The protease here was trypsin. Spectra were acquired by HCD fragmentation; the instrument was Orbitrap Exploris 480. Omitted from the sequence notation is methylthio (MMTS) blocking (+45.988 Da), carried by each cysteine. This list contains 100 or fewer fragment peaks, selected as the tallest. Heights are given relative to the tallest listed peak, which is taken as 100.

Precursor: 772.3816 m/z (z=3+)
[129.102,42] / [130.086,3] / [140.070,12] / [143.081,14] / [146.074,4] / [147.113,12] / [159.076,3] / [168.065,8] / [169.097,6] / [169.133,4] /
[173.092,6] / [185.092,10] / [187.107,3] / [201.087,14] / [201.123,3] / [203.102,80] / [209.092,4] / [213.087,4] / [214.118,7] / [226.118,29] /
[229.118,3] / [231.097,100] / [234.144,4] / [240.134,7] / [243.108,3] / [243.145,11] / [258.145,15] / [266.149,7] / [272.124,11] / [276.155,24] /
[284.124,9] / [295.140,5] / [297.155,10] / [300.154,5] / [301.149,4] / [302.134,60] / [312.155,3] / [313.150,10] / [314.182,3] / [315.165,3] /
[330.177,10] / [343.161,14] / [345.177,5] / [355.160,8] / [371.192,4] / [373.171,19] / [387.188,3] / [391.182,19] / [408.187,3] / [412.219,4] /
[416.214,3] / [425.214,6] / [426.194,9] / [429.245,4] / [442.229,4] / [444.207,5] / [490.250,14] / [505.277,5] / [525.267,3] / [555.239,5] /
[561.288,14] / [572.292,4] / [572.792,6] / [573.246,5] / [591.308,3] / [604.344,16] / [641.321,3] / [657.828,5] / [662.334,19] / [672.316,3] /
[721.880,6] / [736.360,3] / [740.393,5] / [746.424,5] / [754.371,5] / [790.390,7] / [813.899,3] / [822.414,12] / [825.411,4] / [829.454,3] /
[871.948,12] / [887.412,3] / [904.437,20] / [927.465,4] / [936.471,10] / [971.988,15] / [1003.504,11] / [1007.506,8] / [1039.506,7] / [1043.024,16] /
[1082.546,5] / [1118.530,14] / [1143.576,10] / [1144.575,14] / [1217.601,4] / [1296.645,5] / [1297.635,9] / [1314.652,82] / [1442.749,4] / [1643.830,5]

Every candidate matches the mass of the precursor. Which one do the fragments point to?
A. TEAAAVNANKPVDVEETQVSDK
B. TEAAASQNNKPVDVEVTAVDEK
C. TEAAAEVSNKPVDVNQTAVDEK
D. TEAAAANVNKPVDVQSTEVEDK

C

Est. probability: 99%
Fragment annotation:
* 129.102 = y1-H2O
* 130.086 = y1-NH3
* 143.081 = int AA
* 147.113 = y1
* 169.097 = int VS-H2O
* 173.092 = int TA
* 187.107 = int VS
* 201.087 = int EA
* 201.123 = int EV-CO
* 203.102 = a2
* 213.087 = b2-H2O
* 214.118 = int VN
* 229.118 = int EV
* 231.097 = b2
* 243.108 = int NQ
* 243.145 = int NK
* 258.145 = y2-H2O
* 272.124 = int EAA
* 276.155 = y2
* 284.124 = b3-H2O
* 300.154 = int AEV
* 301.149 = int VSN
* 302.134 = b3
* 312.155 = int PVD
* 330.177 = int SNK
* 343.161 = int EAAA
* 345.177 = a4
* 355.160 = b4-H2O
* 371.192 = int AAEV
* 373.171 = b4
* 387.188 = y7-NH3++
* 391.182 = y3
* 416.214 = a5
* 426.194 = b5-H2O
* 429.245 = int VSNK
* 444.207 = b5
* 490.250 = y4
* 525.267 = int PVDVN
* 555.239 = b6-H2O
* 561.288 = y5
* 573.246 = b6
* 657.828 = y12++
* 662.334 = y6
* 672.316 = b7
* 721.880 = y13++
* 754.371 = b15-H2O++
* 790.390 = y7
* 813.899 = y15-NH3++
* 822.414 = y15++
* 871.948 = y16++
* 887.412 = y8-NH3
* 904.437 = y8
* 927.465 = y17-H2O++
* 936.471 = y17++
* 971.988 = y18++
* 1003.504 = y9
* 1007.506 = y19++
* 1043.024 = y20++
* 1118.530 = y10
* 1217.601 = y11
* 1296.645 = y12-H2O
* 1297.635 = y12-NH3
* 1314.652 = y12
* 1442.749 = y13
* 1643.830 = y15